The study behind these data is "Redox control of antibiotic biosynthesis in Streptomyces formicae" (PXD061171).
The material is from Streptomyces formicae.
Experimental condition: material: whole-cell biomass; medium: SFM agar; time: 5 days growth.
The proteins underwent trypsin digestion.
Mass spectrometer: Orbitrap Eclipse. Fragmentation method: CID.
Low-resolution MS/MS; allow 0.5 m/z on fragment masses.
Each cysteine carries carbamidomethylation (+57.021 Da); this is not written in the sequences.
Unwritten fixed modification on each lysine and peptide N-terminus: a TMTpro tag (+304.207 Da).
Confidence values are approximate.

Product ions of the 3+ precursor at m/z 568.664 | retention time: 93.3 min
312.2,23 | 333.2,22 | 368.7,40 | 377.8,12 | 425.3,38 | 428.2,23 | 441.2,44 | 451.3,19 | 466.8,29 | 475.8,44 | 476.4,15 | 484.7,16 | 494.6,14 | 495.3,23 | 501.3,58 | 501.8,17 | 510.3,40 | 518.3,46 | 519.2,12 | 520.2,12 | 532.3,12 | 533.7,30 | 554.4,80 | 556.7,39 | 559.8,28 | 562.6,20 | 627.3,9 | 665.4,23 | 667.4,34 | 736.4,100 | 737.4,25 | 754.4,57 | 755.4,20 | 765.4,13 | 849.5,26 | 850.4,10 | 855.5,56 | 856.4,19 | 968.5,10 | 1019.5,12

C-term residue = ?
Residue: arginine (R).

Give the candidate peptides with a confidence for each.
NVFALTSLLEHR
Est. probability: 0.99
Could also be: none

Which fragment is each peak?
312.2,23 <y(2)> | 333.2,22 <none> | 368.7,40 <b(4) 2+ or y(6)-H2O 2+> | 377.8,12 <y(6) 2+> | 425.3,38 <none> | 428.2,23 <y(7) 2+> | 441.2,44 <y(3)> | 451.3,19 <none> | 466.8,29 <b(6)-H2O 2+> | 475.8,44 <b(6) 2+> | 476.4,15 <none> | 484.7,16 <y(8) 2+> | 494.6,14 <none> | 495.3,23 <none> | 501.3,58 <b(2)-NH3> | 501.8,17 <none> | 510.3,40 <b(7)-H2O 2+> | 518.3,46 <b(2)> | 519.2,12 <b(2) isotope> | 520.2,12 <none> | 532.3,12 <none> | 533.7,30 <none> | 554.4,80 <y(4)> | 556.7,39 <none> | 559.8,28 <none> | 562.6,20 <p-H2O 3+> | 627.3,9 <none> | 665.4,23 <b(3)> | 667.4,34 <y(5)> | 736.4,100 <b(4)> | 737.4,25 <b(4) isotope> | 754.4,57 <y(6)> | 755.4,20 <y(6) isotope> | 765.4,13 <b(11) 2+> | 849.5,26 <b(5)> | 850.4,10 <b(5) isotope> | 855.5,56 <y(7)> | 856.4,19 <y(7) isotope> | 968.5,10 <y(8)> | 1019.5,12 <none>

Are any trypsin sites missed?
None were missed.

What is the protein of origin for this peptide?
Circadian input-output histidine kinase CikA (KY5_0141, A0A291Q0F3), residues 1020 to 1031.

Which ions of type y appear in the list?
y2, y3, y4, y5, y6, y7 and y8.